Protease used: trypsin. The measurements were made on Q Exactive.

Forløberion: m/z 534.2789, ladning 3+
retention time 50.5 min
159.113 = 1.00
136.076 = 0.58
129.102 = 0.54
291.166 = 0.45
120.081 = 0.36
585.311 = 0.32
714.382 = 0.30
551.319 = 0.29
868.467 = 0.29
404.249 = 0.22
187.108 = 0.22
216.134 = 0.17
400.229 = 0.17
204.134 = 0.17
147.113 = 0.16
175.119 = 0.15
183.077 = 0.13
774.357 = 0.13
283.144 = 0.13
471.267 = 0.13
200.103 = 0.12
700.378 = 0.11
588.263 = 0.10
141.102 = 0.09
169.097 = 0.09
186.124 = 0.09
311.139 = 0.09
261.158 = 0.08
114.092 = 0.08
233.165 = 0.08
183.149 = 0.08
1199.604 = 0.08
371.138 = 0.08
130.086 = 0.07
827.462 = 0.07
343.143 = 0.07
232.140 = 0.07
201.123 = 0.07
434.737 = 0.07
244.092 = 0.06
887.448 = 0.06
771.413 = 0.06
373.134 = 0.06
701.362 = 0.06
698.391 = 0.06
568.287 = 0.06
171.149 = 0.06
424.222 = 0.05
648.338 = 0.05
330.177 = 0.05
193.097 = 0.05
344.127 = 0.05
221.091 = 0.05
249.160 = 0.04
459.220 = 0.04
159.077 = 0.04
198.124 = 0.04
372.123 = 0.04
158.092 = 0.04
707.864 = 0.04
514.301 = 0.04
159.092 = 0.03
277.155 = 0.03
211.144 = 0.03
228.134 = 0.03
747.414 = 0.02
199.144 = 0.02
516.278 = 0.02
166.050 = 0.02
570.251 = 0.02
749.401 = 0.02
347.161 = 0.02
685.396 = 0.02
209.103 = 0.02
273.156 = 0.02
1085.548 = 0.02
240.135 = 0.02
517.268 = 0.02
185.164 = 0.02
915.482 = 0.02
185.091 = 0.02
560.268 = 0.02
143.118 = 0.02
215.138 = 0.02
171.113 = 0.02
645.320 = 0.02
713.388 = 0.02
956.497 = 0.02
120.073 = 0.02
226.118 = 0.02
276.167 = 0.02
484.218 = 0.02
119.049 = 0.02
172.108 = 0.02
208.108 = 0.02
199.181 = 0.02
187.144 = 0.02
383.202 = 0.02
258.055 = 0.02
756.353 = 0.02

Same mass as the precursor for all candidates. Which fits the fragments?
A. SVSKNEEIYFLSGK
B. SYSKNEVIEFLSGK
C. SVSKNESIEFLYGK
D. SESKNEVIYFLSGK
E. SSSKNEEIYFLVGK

Candidate A. Matched b and y ion counts: 16 for A, 6 for B, 9 for C, 11 for D and 2 for E.

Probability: 99%
Fragment ions: 120.081 (F immonium), 129.102 (y1-H2O), 130.086 (y1-NH3), 136.076 (Y immonium), 147.113 (y1), 159.113 (a2), 169.097 (b2-H2O), 186.124 (y2-H2O), 187.108 (b2), 198.124 (internal-SK-H2O), 201.123 (internal-LS), 204.134 (y2), 216.134 (internal-SK), 233.165 (internal-FL-CO), 244.092 (internal-NE), 249.160 (internal-IY-CO), 261.158 (internal-FL), 273.156 (y3-H2O), 276.167 (y5(2+)), 277.155 (internal-IY), 283.144 (internal-YF-CO), 291.166 (y3), 311.139 (internal-YF), 330.177 (internal-SKN), 373.134 (internal-NEE), 404.249 (y4), 424.222 (internal-IYF), 459.220 (internal-SKNE), 516.278 (b5), 551.319 (y5), 645.320 (b6), 707.864 (y12(2+)), 714.382 (y6), 756.353 (b7-H2O), 774.357 (b7), 827.462 (y7), 887.448 (b8), 1085.548 (y9), 1199.604 (y10)